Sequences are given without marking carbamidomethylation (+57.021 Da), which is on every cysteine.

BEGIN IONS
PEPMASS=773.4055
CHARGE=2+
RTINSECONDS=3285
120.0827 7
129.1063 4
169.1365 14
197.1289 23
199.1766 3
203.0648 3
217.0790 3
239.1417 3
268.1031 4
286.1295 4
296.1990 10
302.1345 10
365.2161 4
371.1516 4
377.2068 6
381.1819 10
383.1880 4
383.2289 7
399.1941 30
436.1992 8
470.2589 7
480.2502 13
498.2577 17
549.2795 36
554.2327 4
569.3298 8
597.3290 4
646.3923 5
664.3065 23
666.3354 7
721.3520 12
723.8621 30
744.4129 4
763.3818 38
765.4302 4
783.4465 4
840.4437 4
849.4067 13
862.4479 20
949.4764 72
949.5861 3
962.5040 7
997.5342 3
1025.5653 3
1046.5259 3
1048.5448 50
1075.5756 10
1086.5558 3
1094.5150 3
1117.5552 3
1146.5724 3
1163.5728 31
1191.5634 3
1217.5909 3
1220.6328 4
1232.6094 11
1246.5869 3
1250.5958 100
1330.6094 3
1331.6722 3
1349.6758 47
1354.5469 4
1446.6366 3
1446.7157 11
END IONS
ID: VPVSDVSVVDLTCR, 99%
Mods: only the fixed ones
Elemental formula: C65H112N18O23S
Calculated mass: 1544.7868 Da
Cleavages seen: 11 of 13
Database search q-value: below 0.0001
Order not fixed by the main ion series: T12-R14
Labelled peaks: 169.1365 is a2 | 197.1289 is b2 | 203.0648 is int. SD | 296.1990 is b3 | 302.1345 is int. VSD | 365.2161 is b4-H2O | 383.2289 is b4 | 436.1992 is y3 | 470.2589 is a5 | 480.2502 is b5-H2O | 498.2577 is b5 | 549.2795 is y4 | 569.3298 is a6 | 597.3290 is b6 | 664.3065 is y5 | 666.3354 is b7-H2O | 723.8621 is y13++ | 763.3818 is y6 | 862.4479 is y7 | 949.4764 is y8 | 997.5342 is b10 | 1048.5448 is y9 | 1163.5728 is y10 | 1232.6094 is y11-H2O | 1250.5958 is y11 | 1331.6722 is y12-H2O | 1349.6758 is y12 | 1446.7157 is y13

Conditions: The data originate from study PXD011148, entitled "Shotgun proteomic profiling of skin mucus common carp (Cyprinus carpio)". The sample was taken from Cyprinus carpio. Conditions of this sample: material: skin mucus; treatment: Ichthyophthirius multifiliis exposure by cohabitation; time: 9 days post-exposure; group: exposed 9 days. The proteins underwent trypsin digestion. The measurements were made on TripleTOF 5600.